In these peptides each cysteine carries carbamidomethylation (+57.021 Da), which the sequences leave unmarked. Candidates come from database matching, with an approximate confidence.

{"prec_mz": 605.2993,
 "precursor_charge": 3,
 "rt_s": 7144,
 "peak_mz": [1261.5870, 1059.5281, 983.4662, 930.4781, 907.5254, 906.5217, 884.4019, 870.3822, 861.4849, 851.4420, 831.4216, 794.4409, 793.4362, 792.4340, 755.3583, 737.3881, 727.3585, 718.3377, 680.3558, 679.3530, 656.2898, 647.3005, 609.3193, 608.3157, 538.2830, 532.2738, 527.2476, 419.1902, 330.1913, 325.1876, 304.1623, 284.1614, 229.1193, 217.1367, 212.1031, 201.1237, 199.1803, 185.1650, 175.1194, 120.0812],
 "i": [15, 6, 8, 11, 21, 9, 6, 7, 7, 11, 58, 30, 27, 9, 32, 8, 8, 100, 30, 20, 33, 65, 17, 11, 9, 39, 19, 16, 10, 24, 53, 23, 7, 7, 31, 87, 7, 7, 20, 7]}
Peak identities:
ion	m/z
y1 +R	175.12
y2 +E	304.16
y3 +D	419.19
y4 +L	532.27
y5 +D	647.30
y6 +A	718.34
y7 +L	831.42
y9 +EV	1059.53
y11 +SD	1261.59
b2 +DI	229.12
b7	755.36
b8 +E	884.40
b9 +V	983.47
a2	201.12
a7	727.36
internal PN	212.10
internal IPN	325.19
internal PNISD	527.25
internal PNISDE	656.29
Peptide matches:
#1 DIPNISDEVLADLDER	0.99
Molecular formula: C76H124N20O31
Mass error: +1.1 ppm
Matched intensity: 69%
Bonds covered: 11 of 15
Measured neutral mass: 1812.876 Da

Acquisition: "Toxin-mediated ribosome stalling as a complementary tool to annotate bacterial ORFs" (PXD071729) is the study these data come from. The sample material stems from Mycobacterium tuberculosis H37Rv. Proteins were digested with trypsin. MS used: Orbitrap Eclipse.